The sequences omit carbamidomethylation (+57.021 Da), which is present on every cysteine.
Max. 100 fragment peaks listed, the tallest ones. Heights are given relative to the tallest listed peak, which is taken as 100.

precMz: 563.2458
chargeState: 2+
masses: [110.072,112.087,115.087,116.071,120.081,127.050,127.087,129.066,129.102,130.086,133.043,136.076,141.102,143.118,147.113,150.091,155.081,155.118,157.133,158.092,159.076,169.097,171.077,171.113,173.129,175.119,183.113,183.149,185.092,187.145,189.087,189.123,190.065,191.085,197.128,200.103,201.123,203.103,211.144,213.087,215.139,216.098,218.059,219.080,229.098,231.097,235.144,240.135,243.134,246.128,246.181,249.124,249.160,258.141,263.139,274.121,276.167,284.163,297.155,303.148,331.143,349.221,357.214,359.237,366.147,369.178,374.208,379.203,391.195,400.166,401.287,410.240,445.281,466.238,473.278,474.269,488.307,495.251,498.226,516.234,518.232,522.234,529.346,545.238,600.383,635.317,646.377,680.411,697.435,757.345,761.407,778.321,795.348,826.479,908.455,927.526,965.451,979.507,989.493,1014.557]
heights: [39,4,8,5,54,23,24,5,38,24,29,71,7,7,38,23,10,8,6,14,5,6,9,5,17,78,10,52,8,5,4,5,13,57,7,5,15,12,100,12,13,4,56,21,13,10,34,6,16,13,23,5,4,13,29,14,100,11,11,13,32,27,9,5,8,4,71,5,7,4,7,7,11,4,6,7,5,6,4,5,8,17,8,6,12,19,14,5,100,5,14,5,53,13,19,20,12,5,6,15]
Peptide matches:
- CGICIMDTR (near certain)
Backbone bonds with an ion: 8 of 8 | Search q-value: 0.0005 | Measured neutral mass: 1124.477 Da | Order not fixed by the main ion series: none
Labelled peaks:
m/z 175.119: y1
m/z 276.167: y2
m/z 391.195: y3
m/z 522.234: y4
m/z 635.317: y5
m/z 795.348: y6
m/z 965.451: y8
m/z 218.059: b2
m/z 331.143: b3
m/z 158.092: y1-NH3
m/z 778.321: y6-NH3
m/z 133.043: a1
m/z 190.065: a2
m/z 303.148: a3
m/z 112.087: R-NH3 immonium

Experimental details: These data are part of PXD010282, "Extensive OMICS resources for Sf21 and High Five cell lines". Species listed for the study: Spodoptera frugiperda and Trichoplusia ni. Conditions of this sample: strain: Sf21; material: cells; extract: tryptic peptides, high pH reversed-phase prefractionated; method: MaxQuant Andromeda peak list, HCD FTMS. The digestion used trypsin. Where isotope peaks gave a fragment's charge, it was converted to its singly charged m/z.